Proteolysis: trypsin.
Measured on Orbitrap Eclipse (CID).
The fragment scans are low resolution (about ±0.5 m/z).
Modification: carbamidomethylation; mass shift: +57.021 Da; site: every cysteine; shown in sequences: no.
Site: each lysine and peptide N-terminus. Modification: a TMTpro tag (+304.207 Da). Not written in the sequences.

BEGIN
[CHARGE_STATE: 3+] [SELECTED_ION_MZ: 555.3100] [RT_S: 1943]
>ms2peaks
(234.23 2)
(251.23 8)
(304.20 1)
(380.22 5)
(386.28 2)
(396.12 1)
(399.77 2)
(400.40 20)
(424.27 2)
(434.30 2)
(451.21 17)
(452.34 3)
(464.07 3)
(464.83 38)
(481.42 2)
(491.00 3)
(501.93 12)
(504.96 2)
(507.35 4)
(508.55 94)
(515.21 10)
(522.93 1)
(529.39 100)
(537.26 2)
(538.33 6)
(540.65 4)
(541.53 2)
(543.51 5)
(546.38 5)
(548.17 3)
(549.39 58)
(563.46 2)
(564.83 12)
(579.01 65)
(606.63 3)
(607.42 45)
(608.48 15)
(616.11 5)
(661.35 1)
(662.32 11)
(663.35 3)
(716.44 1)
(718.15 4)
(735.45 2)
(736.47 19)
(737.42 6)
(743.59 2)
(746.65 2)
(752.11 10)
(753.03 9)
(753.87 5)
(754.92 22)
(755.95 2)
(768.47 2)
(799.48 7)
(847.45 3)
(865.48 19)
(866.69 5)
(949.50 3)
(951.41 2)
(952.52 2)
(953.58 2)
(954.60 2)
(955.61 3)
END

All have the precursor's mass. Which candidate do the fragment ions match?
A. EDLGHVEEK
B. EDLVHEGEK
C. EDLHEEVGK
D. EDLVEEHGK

C (EDLHEEVGK). Tally of matched b and y ions: 8 for A, 8 for B, 16 for C and 10 for D.

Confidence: confident, 99%
Fragment matches:
* 529.39 = b6²⁺
* 508.55 = y2
* 579.01 = b7²⁺
* 607.42 = y3
* 464.83 = b5²⁺
* 400.40 = b4²⁺
* 736.47 = y4
* 865.48 = y5
* 451.21 = y1
* 608.48 = y3 isotope
* 501.93 = y6²⁺
* 662.32 = b3
* 799.48 = b4
* 737.42 = y4 isotope
* 663.35 = b3 isotope
* 452.34 = y1 isotope
* 847.45 = y5-H2O
* 424.27 = y5-H2O²⁺